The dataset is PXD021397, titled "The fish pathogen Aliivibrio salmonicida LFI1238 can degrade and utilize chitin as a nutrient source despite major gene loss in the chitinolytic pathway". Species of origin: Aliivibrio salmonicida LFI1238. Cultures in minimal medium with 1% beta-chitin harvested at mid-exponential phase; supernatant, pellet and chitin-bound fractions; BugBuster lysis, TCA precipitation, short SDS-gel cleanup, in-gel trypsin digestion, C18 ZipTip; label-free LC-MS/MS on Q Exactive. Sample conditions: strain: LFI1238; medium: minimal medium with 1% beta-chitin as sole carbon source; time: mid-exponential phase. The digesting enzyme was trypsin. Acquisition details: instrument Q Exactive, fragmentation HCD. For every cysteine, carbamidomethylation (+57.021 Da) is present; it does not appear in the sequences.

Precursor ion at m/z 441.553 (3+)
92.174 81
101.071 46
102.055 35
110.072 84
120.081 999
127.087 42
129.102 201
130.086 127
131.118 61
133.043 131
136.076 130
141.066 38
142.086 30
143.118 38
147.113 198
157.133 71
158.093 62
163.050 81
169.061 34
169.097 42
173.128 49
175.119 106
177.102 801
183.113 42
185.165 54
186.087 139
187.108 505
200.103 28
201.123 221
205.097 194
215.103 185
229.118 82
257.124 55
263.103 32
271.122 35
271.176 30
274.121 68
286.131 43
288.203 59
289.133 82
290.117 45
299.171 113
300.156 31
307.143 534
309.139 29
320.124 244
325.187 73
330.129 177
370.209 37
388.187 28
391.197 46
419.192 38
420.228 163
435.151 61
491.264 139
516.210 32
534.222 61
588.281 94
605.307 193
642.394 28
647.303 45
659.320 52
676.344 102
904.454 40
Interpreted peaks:
m/z 147.113: y1+
m/z 307.143: y2+
m/z 420.228: y3+
m/z 491.264: y4+
m/z 605.307: y5+
m/z 676.344: y6+
m/z 904.454: y8+
m/z 205.097: b2+
m/z 320.124: b3+
m/z 419.192: b4+
m/z 534.222: b5+
m/z 647.303: b6+
m/z 129.102: y1-H2O+
m/z 130.086: y1-NH3+
m/z 289.133: y2-H2O+
m/z 290.117: y2-NH3+
m/z 588.281: y5-NH3+
m/z 659.320: y6-NH3+
m/z 516.210: b5-H2O+
m/z 177.102: a2+
m/z 391.197: a4+
m/z 158.093: AN-CO internal
m/z 186.087: AN internal
m/z 187.108: DV-CO internal
m/z 201.123: DI-CO internal
m/z 215.103: DV internal
m/z 229.118: DI internal
m/z 257.124: ANA internal
m/z 263.103: FD internal
m/z 274.121: LC internal
m/z 299.171: IAN internal
m/z 300.156: DIA internal
m/z 330.129: DVD internal
m/z 370.209: IANA internal
m/z 120.081: imm F
m/z 133.043: imm C(cam)
Rank 1: GFDVDIANALCK
Conf.: 0.99
Could also be: none found
Elemental formula: C57H91N15O19S; Cleavages seen: 10 of 11; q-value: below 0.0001; From protein: Arginine/ornithine periplasmic binding protein-dependent transporter (aotJ, B6EH61); Position in protein: 49-60; Species: Aliivibrio salmonicida; Stretches of unproven order: G1-F2